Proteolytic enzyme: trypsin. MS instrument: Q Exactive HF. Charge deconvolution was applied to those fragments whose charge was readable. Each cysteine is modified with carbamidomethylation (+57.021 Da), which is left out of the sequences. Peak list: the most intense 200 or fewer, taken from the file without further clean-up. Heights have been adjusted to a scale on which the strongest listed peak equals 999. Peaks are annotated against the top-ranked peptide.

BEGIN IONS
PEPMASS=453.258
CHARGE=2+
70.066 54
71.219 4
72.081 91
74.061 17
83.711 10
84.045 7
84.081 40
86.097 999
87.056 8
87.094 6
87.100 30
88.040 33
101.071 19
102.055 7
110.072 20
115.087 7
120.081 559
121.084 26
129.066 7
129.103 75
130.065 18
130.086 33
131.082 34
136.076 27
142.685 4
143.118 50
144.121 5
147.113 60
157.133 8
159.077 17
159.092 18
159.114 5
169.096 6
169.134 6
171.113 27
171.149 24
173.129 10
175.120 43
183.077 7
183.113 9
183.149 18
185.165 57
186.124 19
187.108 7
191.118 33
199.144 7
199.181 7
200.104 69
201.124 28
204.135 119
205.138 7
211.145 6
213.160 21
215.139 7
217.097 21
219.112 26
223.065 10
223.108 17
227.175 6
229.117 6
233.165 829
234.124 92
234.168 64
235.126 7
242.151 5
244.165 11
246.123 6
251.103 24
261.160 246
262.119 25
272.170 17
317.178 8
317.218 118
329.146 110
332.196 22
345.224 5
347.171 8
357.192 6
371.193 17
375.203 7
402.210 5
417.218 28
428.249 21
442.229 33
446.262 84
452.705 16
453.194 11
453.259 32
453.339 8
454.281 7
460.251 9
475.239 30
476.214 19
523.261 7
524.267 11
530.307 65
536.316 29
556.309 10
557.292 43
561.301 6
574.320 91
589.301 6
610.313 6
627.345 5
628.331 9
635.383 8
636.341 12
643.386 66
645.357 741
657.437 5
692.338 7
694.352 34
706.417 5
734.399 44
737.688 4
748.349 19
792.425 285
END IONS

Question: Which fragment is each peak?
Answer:
147.113	y1
204.135	y2
317.218	y3
446.262	y4
574.320	y5
645.357	y6
792.425	y7
261.160	b2
332.196	b3
589.301	b5
129.103	y1-H2O
130.086	y1-NH3
186.124	y2-H2O
187.108	y2-NH3
428.249	y4-H2O
556.309	y5-H2O
557.292	y5-NH3
627.345	y6-H2O
628.331	y6-NH3
233.165	a2
561.301	a5
453.259	parent²⁺
143.118	internal LG-CO
171.113	internal LG
191.118	internal FA-CO
200.104	internal AQ
219.112	internal FA
329.146	internal AQE
347.171	internal FAQ
371.193	internal QEL
442.229	internal AQEL
476.214	internal FAQE
84.045	imm. E-H2O
84.081	imm. K-NH3
86.097	imm. L/I
101.071	imm. Q
102.055	imm. E
120.081	imm. F
87.100	imm. L/I iso1
121.084	imm. F iso1
144.121	internal LG-CO iso1
205.138	y2 iso1
234.168	a2 iso1

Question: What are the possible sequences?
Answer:
1. LFAQELGK (0.99)

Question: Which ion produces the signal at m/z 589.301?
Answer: The ion b5 gives the peak at m/z 589.301; it corresponds to the first 5 residues (LFAQE), charge 1+.